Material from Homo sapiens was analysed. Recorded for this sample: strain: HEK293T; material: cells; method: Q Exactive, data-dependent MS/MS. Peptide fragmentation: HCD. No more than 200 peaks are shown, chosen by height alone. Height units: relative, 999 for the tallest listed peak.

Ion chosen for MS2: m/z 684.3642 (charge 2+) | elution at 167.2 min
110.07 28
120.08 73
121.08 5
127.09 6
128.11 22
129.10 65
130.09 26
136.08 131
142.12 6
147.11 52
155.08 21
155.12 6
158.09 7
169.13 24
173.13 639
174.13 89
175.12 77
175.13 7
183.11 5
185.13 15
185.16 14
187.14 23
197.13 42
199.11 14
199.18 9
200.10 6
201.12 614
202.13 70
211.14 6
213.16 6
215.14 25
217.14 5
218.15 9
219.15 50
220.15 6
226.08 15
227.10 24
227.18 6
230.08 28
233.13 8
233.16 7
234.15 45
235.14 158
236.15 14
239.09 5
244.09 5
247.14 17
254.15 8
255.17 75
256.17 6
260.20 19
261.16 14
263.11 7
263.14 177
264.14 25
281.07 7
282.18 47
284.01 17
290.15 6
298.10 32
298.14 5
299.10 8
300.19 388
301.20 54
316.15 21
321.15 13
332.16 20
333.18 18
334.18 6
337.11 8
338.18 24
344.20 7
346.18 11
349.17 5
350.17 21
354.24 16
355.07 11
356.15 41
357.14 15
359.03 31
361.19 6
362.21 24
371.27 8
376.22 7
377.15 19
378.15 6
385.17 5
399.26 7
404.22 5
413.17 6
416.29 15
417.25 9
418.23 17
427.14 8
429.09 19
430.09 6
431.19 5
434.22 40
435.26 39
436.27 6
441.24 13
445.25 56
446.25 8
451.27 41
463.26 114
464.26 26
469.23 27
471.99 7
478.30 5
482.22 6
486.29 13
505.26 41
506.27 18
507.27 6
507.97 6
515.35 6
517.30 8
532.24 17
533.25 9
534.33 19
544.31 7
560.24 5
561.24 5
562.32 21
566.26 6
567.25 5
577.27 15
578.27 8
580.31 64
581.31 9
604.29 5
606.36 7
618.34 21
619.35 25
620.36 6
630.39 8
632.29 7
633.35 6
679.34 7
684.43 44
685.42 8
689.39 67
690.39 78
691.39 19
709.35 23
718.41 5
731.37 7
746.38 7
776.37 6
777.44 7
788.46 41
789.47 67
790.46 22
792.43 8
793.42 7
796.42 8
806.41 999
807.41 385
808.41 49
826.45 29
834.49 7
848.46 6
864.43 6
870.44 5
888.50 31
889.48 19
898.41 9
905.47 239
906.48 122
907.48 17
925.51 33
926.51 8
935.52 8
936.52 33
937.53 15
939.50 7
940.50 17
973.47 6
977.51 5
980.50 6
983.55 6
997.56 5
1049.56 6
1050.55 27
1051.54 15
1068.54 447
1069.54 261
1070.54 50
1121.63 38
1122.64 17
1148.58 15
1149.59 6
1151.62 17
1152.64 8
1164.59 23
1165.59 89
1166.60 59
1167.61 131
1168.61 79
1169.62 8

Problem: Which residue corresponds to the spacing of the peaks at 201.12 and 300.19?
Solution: Spacing 99.07 -> valine (V), residue mass 99.07.

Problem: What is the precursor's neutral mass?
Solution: Using (m/z − 1.00728) × 2, the mass is 1366.714 Da.

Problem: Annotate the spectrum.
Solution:
175.12 → y1
338.18 → y2
451.27 → y3
580.31 → y4
709.35 → y5
806.41 → y6
905.47 → y7
1068.54 → y8
1167.61 → y9
201.12 → b2
300.19 → b3
463.26 → b4
562.32 → b5
158.09 → y1-NH3
321.15 → y2-NH3
183.11 → b2-H2O
282.18 → b3-H2O
445.25 → b4-H2O
544.31 → b5-H2O
173.13 → a2
435.26 → a4
534.33 → a5
169.13 → int VP-CO
185.16 → int LV-CO
197.13 → int VP
199.11 → int PE-CO
213.16 → int LV
227.10 → int PE
235.14 → int VY-CO
263.14 → int VY
356.15 → int PEE
362.21 → int VYV
376.22 → int LVY
469.23 → int PEEI
632.29 → int PEEIY
136.08 → imm(Y)
174.13 → a2 iso1
202.13 → b2 iso1
236.15 → int VY-CO iso1
264.14 → int VY iso1
301.20 → b3 iso1
436.27 → a4 iso1
446.25 → b4-H2O iso1
464.26 → b4 iso1
581.31 → y4 iso1
807.41 → y6 iso1
808.41 → y6 iso2
906.48 → y7 iso1
907.48 → y7 iso2
1069.54 → y8 iso1
1070.54 → y8 iso2
1168.61 → y9 iso1
1169.62 → y9 iso2

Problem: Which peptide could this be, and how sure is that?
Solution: SLVYVPEEIYR
How sure: 99%

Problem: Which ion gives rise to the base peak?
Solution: The ion at m/z 806.41 is y6, corresponding to the last 6 residues (PEEIYR), charge 1+.